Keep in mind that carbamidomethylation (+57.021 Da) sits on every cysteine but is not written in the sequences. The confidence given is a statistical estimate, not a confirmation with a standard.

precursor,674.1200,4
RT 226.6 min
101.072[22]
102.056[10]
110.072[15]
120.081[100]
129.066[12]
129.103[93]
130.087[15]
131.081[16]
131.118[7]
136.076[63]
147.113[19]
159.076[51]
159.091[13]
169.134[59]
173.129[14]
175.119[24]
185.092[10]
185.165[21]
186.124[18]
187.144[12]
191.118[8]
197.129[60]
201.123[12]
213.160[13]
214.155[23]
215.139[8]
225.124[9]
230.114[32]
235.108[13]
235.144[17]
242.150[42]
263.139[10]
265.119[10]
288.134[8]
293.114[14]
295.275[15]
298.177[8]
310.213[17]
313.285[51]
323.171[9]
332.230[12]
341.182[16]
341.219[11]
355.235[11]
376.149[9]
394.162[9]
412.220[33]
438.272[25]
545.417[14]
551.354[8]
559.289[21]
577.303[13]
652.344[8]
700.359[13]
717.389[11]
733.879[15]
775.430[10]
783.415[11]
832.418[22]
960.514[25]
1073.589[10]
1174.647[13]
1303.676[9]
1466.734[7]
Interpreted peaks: {"120.081": "Imm-F", "129.103": "y(1)-H2O", "136.076": "Imm-Y", "159.076": "b(2)", "230.114": "b(3)", "438.272": "int PVIQ", "960.514": "y(8)", "832.418": "y(7)", "101.072": "Imm-Q", "559.289": "b(6)-H2O", "147.113": "y(1)", "310.213": "int IPV", "131.081": "a(2)", "130.087": "y(1)-NH3", "733.879": "y(12) 2+", "1174.647": "y(10)", "577.303": "b(6)", "700.359": "y(6)-NH3", "332.230": "y(3)", "783.415": "y(13) 2+", "341.219": "int VIQ", "717.389": "y(6)", "355.235": "int IQI", "1073.589": "y(9)", "102.056": "Imm-E", "376.149": "int YET-H2O", "1303.676": "y(11)", "394.162": "int YET", "652.344": "y(11) 2+", "551.354": "int PVIQI", "298.177": "int SIP", "1466.734": "y(12)"}
Proposed peptide: TGAFSIPVIQIVYETLKDQQEGKK as its M+1 isotope, probability 90%
Intensity explained: 54%
Source protein: ATP-dependent RNA helicase DDX1 (DDX1, Q92499)
Neutral mass: 2692.451 Da (M+1 peak)
Order not fixed by the main ion series: T1-G2, F4-I6, P7-I11, Q19-E21, G22-K23

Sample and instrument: This one is from Homo sapiens. Conditions of this sample: strain: HUVEC (primary human umbilical vein endothelial cells); material: endothelial cells; extract: cytoplasmic protein fraction; treatment: untreated control; method: Q Exactive, data-dependent acquisition, label-free. Proteins were digested with trypsin. MS2 fragmentation method: HCD.